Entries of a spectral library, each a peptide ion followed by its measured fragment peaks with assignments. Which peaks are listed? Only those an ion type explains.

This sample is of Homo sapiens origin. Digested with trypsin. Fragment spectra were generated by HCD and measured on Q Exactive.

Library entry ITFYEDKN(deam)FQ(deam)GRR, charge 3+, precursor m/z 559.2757
136.076/853 imm. Y
157.109/91 y1-H2O
158.093/74 y1-NH3
175.119/893 y1
187.144/819 a2
197.129/221 b2-H2O
215.139/369 b2
221.129/356 internal TF-CO
244.130/252 internal DK
249.124/162 internal TF
265.119/96 internal YE-CO
283.144/305 internal FY-CO
293.114/113 internal YE
311.139/96 internal FY
332.681/791 y5²⁺
344.197/116 b3-H2O
359.154/65 internal DKN(deam)
390.194/462 y6²⁺
412.187/86 internal TFY
454.242/999 y7²⁺
487.898/79 y11³⁺
490.245/118 internal FQ(deam)GR
511.755/242 y8²⁺
567.270/113 y9-H2O²⁺
576.277/212 y9²⁺
647.328/82 y5-NH3
657.810/322 y10²⁺
664.354/536 y5
722.338/41 y11-H2O²⁺
722.835/82 y11-NH3²⁺
731.342/338 y11²⁺
762.357/97 y6-NH3
779.379/210 y6
781.865/285 y12²⁺
Assignment confidence: 0.99

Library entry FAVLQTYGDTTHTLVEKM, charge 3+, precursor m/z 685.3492
136.076/175 imm. Y
171.113/37 internal AV
185.166/210 internal VL-CO
191.118/540 a2
202.120/38 internal QT-CO
212.103/40 internal QT-H2O
213.160/108 internal VL
215.140/30 internal TL
219.113/999 b2
230.113/39 internal QT
240.134/261 internal EK-H2O
242.150/170 internal LQ
258.144/30 internal EK
278.154/173 y2
318.182/411 b3
325.190/38 internal LQT-H2O
341.220/56 internal VLQ
343.198/53 internal LQT
389.184/34 y3-H2O
407.195/64 y3
506.266/42 y4
616.303/128 y11²⁺
619.351/34 y5
720.395/39 y6
748.353/139 y13²⁺
803.385/35 y14-H2O²⁺
803.879/179 y14-NH3²⁺
812.380/34 y14²⁺
857.462/43 y7
1059.563/41 y9
1174.577/35 y10
1231.603/192 y11
1394.663/129 y12
1495.721/67 y13
Assignment confidence: 0.99

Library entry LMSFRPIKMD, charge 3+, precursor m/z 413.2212
134.045/116 y1
217.137/999 a2
245.131/109 b2
265.085/688 y2
339.240/176 internal PIK
391.208/404 internal SFR
393.181/254 y3
470.279/59 internal PIKM
488.754/80 y8-NH3²⁺
495.339/117 internal RPIK
497.263/580 y8²⁺
522.247/206 internal MSFR
553.776/89 y9-H2O²⁺
562.783/300 y9²⁺
603.318/80 y5
704.391/217 a6
732.386/264 b6
742.393/53 y6-NH3
759.419/87 y6
906.478/123 y7
993.523/235 y8
Assignment confidence: 0.99

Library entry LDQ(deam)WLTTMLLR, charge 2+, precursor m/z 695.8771
159.092/483 imm. W
175.119/510 y1
201.123/440 a2
229.119/554 b2
330.166/92 a3
358.160/346 b3
544.238/98 b4
633.377/203 y5
734.423/999 y6
847.508/820 y7
1033.590/180 y8
1162.635/139 y9
Assignment confidence: 0.99